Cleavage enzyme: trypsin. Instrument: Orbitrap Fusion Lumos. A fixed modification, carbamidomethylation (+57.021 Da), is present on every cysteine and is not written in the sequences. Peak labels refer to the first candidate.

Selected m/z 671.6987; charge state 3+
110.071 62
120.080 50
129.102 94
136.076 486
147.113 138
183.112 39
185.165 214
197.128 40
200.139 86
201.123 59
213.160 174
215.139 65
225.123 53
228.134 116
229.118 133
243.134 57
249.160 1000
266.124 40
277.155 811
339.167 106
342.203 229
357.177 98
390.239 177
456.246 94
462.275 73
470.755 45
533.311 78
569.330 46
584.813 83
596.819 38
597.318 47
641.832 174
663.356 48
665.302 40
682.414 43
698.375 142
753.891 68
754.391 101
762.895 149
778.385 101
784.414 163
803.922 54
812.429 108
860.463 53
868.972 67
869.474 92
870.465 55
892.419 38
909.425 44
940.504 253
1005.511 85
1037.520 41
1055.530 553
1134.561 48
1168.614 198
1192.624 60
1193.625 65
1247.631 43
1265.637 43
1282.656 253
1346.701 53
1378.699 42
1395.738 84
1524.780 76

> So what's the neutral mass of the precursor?
Result 2012.074 Da; calc: (m/z − 1.00728) × 3.

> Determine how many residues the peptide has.
18 residues in total.

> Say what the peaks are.
immonium H (110.071) | y(1)-H2O+ (129.102) | immonium Y (136.076) | y(1)+ (147.113) | int LV-CO (185.165) | int LN-CO (200.139) | int VE-CO (201.123) | int LV (213.160) | int EL-CO (215.139) | int EL-H2O (225.123) | int LN (228.134) | int VE (229.118) | int EL (243.134) | a(2)+ (249.160) | b(2)+ (277.155) | int ELN-H2O (339.167) | int LVE (342.203) | int ELN (357.177) | b(3)+ (390.239) | int VELN (456.246) | y(4)+ (462.275) | y(9)++ (470.755) | y(5)+ (533.311) | y(11)++ (584.813) | y(12)++ (641.832) | y(13)++ (698.375) | y(14)-H2O++ (753.891) | y(14)-H2O++ M+1 (754.391) | y(14)++ (762.895) | y(7)+ (784.414) | y(15)-NH3++ (803.922) | y(15)++ (812.429) | y(16)-NH3++ (860.463) | y(16)++ (868.972) | y(16)++ M+1 (869.474) | y(9)+ (940.504) | y(10)-H2O+ (1037.520) | y(10)+ (1055.530) | y(11)+ (1168.614) | y(12)-NH3+ (1265.637) | y(12)+ (1282.656) | y(13)+ (1395.738) | y(14)+ (1524.780)

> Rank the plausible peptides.
IYLVELNIDGVNHAAIMK (prob. 0.99)